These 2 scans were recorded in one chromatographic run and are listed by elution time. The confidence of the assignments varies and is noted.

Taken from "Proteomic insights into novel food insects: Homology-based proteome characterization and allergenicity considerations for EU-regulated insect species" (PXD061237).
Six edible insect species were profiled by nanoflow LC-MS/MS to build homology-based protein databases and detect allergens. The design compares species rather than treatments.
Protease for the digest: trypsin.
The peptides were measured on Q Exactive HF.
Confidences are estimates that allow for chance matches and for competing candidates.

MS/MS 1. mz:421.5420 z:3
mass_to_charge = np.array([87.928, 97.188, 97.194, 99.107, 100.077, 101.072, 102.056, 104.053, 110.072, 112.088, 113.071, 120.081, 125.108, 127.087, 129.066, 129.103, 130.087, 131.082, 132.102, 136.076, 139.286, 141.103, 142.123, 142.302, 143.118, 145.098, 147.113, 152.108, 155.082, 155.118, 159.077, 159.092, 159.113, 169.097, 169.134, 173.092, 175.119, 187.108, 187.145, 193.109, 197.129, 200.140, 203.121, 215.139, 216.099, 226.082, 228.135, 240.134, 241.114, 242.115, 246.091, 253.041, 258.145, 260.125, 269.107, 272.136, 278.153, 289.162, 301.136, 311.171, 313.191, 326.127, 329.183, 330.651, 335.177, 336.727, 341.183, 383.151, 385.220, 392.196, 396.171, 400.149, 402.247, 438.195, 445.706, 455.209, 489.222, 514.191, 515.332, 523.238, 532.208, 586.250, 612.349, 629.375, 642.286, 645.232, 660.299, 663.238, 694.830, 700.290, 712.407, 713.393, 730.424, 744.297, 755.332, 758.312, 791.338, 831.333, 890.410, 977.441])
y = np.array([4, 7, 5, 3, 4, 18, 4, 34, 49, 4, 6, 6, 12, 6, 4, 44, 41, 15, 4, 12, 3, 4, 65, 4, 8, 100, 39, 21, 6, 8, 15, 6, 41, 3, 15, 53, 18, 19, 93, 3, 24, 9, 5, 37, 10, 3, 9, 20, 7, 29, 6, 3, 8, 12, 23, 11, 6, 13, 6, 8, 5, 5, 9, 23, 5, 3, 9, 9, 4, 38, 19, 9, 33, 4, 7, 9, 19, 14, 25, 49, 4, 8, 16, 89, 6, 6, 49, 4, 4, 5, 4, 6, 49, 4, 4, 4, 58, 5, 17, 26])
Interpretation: ITASVMHMGGMK
Estimated probability: 99%
Close rivals: nothing close
Mass error: +4.8 ppm | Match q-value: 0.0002 | Protein: Myosin heavy chain isoform L (Mhc, A0A1B1NJ80) | Position in protein: 354-365
Marked peaks: 104.053 immonium M | 110.072 immonium H | 129.103 y_1-H2O | 130.087 y_1-NH3 | 147.113 y_1 | 187.145 a_2 | 197.129 b_2-H2O | 215.139 b_2 | 240.134 internal ASV-H2O | 242.115 internal TAS-H2O | 246.091 internal MGG | 258.145 internal ASV | 260.125 internal TAS | 278.153 y_2 | 326.127 internal HMG | 330.651 y_6++ | 335.177 y_3 | 383.151 internal HMGG | 392.196 y_4 | 396.171 y_7++ | 400.149 internal MHM | 445.706 y_8++ | 455.209 internal SVMH | 489.222 y_9++ | 523.238 y_5 | 660.299 y_6 | 791.338 y_7 | 890.410 y_8 | 977.441 y_9

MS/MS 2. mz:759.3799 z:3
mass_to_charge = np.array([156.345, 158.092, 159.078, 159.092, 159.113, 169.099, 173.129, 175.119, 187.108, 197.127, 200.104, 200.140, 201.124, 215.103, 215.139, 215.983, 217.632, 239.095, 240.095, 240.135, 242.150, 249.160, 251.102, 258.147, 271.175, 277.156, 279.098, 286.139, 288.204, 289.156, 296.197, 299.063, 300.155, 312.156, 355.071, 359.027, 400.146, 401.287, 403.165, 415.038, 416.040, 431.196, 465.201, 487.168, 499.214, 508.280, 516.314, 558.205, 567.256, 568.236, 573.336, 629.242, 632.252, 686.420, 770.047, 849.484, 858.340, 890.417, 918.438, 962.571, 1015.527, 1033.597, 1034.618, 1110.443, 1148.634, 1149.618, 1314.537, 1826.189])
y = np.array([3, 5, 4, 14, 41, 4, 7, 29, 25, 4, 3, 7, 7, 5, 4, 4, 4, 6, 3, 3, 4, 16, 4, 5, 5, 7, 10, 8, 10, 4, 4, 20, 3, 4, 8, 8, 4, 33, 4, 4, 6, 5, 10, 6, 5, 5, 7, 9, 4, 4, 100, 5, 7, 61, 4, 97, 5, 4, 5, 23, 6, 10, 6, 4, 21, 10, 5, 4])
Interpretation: not identified